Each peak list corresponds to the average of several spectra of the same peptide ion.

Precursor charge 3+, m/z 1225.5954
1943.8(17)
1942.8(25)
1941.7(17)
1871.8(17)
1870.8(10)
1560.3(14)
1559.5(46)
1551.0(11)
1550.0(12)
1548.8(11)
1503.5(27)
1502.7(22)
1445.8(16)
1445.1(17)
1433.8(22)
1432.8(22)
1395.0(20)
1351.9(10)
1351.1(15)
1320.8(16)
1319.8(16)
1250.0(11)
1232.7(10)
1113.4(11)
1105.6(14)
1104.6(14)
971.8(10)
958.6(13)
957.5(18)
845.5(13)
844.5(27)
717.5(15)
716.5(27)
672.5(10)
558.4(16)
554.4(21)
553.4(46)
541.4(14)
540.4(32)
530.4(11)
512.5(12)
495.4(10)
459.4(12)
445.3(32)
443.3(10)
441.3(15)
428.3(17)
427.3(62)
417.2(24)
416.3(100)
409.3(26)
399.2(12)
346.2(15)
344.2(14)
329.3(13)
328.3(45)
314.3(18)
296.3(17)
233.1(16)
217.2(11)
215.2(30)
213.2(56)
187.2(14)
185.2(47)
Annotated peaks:
185.2  a2
213.2  b2
215.2  y2-NH3
344.2  b3
399.2  y4-NH3
416.3  y4
417.2  y4 13C
427.3  b4-H2O
428.3  b4-H2O 13C
445.3  b4
530.4  a5
540.4  b5-H2O
541.4  b5-H2O 13C
553.4  y5
554.4  y5 13C
558.4  b5
716.5  y6
717.5  y6 13C
844.5  y7
845.5  y7 13C
957.5  y8
958.6  y8 13C
971.8  y16^2
1104.6  y9
1250.0  y22^2
1320.8  y11
1395.0  y25^2
1445.1  y26^2
1502.7  y27^2
1548.8  y13
1559.5  y28^2
1871.8  y15
1942.8  y16
1943.8  y16 13C
Shortlist:
  VLMTIIDTSSDTTALAVAC[Carbamidomethyl]YDLSQ[Deamidated]FLQYHPSGR - tentative
  VLMTIIDTSSDTTALAVAC[Carbamidomethyl]YDLSQFLQ[Deamidated]YHPSGR - tentative
These differ only in where the modification sits.

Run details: The specimen is from Zea mays. Spectra were acquired by HCD fragmentation. MS2 resolution: low (0.5 m/z tolerance).